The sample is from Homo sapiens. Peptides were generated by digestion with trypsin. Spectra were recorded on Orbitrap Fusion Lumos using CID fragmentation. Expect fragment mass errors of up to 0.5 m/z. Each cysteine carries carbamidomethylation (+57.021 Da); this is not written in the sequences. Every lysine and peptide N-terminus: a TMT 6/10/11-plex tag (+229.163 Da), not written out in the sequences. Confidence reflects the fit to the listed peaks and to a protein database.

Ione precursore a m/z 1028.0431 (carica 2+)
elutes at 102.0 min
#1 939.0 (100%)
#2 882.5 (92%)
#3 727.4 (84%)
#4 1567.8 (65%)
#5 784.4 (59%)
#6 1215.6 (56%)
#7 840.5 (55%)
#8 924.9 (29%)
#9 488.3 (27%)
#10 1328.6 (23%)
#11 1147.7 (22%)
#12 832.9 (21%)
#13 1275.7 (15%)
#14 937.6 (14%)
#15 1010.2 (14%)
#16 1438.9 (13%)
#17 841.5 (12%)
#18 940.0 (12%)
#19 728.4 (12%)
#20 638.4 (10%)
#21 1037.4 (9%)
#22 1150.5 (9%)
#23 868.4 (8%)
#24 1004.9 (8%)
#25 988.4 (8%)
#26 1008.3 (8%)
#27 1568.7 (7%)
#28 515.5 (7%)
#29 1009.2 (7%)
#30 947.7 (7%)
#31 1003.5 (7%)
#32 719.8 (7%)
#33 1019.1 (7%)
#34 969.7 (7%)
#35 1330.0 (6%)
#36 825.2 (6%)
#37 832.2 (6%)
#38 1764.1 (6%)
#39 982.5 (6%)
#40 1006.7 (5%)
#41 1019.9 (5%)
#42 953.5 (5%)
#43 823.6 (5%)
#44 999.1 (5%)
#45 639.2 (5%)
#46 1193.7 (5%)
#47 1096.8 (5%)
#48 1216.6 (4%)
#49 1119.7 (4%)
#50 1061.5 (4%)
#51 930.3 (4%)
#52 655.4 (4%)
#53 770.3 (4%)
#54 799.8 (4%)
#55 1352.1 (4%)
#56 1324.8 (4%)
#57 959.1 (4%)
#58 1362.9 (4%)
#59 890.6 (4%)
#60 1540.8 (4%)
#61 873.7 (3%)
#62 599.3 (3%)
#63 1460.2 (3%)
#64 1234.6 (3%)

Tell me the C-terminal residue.
The residue is cysteine (C).

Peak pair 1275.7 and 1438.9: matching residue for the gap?
The gap amounts to 163.2; the matching residue is tyrosine (Y) at residue mass 163.1.

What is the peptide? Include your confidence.
ERPDLPPIQYEPVLC
Confidence: firm

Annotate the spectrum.
488.3: y4 | 1215.6: y10 | 1328.6: y11 | 1540.8: y13 | 727.4: b4 | 840.5: b5 | 937.6: b6 | 1147.7: b8 | 1275.7: b9 | 638.4: b9²⁺ | 1438.9: b10 | 1567.8: b11 | 784.4: b11²⁺ | 832.9: b12²⁺ | 1764.1: b13 | 882.5: b13²⁺ | 939.0: b14²⁺ | 599.3: y5-H2O | 1003.5: y8-H2O | 823.6: b5-NH3 | 1006.7: a7 | 1119.7: a8 | 1019.1: precursor-H2O²⁺ | 728.4: b4 13C | 841.5: b5 13C | 1216.6: y10 13C | 1568.7: b11 13C

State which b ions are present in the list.
b4, b5, b6, b8, b9, b10, b11, b12, b13 and b14.